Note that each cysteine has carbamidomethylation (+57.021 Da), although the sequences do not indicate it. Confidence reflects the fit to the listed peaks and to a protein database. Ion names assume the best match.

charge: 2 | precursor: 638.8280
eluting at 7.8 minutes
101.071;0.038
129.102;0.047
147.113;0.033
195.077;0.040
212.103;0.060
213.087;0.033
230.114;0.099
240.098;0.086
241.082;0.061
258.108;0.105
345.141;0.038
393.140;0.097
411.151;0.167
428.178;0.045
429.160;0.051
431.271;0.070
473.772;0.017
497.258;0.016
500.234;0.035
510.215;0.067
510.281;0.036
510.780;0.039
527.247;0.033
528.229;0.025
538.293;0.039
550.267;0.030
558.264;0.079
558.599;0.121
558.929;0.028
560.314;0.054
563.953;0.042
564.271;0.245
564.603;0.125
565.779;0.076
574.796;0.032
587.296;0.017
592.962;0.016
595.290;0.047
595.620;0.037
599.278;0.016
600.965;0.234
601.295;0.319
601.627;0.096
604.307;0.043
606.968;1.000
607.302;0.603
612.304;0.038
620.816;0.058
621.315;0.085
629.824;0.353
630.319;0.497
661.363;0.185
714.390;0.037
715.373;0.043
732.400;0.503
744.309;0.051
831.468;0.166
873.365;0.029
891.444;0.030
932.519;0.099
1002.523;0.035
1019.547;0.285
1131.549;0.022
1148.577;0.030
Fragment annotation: 147.11: y1 +K; 431.27: y3 +RQ; 560.31: y4 +E; 661.36: y5 +T; 732.40: y6 +A; 831.47: y7 +V; 932.52: y8 +T; 1019.55: y9 +S; 510.28: y9 2+; 1148.58: y10 +E; 574.80: y10 2+; 258.11: b2 +QE; 345.14: b3 +S; 565.78: b10 2+; 129.10: y1-H2O; 714.39: y6-H2O; 715.37: y6-NH3; 1002.52: y9-NH3; 1131.55: y10-NH3; 240.10: b2-H2O; 241.08: b2-NH3; 428.18: b4-H2O; 429.16: b4-NH3; 527.25: b5-H2O; 528.23: b5-NH3; 101.07: a1; 230.11: a2; 629.82: precursor-H2O 2+; 630.32: precursor-NH3 2+; 510.78: y9 2+ iso1
Possible peptides: {"QESTVATERQK": "high, 99%"}
Theoretical neutral mass: 1275.6419 Da | Precursor mass error: -0.3 ppm | Bond coverage: 9 of 10 | Protein: Pinin (PNN, Q9H307) | Order taken from the database: R9-Q10

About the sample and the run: Organism: Homo sapiens. The peptides result from digestion with trypsin. Fragmentation was carried out by HCD.